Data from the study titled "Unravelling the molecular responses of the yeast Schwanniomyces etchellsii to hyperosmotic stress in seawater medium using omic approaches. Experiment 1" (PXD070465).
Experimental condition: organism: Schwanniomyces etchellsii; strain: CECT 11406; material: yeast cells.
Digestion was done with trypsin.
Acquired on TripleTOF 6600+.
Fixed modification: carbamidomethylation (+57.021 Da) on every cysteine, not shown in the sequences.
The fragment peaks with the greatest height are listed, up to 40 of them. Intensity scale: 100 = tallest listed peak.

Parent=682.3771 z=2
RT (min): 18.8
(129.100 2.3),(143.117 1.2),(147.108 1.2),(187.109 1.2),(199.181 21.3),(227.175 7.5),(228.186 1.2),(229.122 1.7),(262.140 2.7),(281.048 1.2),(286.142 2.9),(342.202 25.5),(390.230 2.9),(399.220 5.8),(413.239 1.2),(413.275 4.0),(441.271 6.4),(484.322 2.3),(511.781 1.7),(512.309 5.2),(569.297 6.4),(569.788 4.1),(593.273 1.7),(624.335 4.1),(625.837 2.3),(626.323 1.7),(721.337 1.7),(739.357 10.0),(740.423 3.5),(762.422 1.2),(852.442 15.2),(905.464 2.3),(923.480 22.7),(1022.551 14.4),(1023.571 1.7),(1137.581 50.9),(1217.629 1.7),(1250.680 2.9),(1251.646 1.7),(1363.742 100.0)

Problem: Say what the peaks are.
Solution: 199.181 a2 | 227.175 b2 | 262.140 y2 | 286.142 int. DVA | 342.202 b3 | 390.230 y3 | 413.275 a4 | 441.271 b4 | 511.781 y9^2 | 512.309 b5 | 569.297 y10^2 | 624.335 y5 | 625.837 y11^2 | 739.357 y6 | 740.423 b7 | 852.442 y7 | 905.464 y8-H2O | 923.480 y8 | 1022.551 y9 | 1137.581 y10 | 1217.629 b11 | 1250.680 y11 | 1363.742 precursor

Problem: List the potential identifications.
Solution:
1) LIDVAIDYAKDK [0.99]